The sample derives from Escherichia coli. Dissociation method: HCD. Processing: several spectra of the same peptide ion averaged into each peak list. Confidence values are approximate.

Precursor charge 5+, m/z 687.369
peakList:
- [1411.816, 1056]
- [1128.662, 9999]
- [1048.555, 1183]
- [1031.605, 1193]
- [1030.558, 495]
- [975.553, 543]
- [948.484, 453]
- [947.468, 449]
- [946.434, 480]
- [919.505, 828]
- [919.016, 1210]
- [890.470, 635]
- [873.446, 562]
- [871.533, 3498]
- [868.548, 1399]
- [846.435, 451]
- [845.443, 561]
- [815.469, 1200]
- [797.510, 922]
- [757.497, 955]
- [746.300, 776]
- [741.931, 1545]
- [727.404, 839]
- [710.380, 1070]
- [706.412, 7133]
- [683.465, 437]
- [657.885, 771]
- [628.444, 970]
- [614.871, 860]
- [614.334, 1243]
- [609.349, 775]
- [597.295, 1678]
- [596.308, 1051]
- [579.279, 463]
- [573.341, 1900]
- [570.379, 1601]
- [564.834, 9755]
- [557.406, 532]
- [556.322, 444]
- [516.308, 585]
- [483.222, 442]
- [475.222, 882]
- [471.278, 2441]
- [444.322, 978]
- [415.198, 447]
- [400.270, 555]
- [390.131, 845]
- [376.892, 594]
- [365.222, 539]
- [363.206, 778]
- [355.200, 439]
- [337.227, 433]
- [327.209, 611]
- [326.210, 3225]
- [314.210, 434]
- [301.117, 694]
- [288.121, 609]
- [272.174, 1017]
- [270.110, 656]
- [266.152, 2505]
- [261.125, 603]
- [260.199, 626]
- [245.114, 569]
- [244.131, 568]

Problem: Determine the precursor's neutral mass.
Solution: 3431.809 Da, where the mass equals 5 times (m/z − 1.00728).

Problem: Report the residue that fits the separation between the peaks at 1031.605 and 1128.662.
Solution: Gap of 97.057 observed, consistent with residue mass 97.053 for proline (P).

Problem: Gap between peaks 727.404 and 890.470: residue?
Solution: Gap of 163.066 observed, consistent with residue mass 163.063 for tyrosine (Y).

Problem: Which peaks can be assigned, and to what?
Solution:
  261.125 int(PY)
  270.110 int(ADT-18)
  272.174 y2
  288.121 int(ADT)
  301.117 int(DNA)
  314.210 b3
  355.200 int(APSV)
  376.892 y10^3
  400.270 y3
  415.198 int(GTQQ)
  471.278 y13^3
  516.308 y9^2
  556.322 y10-17^2
  564.834 y10^2
  570.379 y5
  596.308 b6-18
  597.295 b6-17
  657.885 y12^2
  683.465 y6
  706.412 y13^2
  727.404 b7
  741.931 y14^2
  797.510 y7
  815.469 y15^2
  868.548 y8
  873.446 b8-17
  890.470 b8
  1031.605 y9
  1128.662 y10
  1411.816 y13

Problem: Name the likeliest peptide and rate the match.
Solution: SLIDNALYGTQQVADTLFAPSVPYANLGLKPR (99%)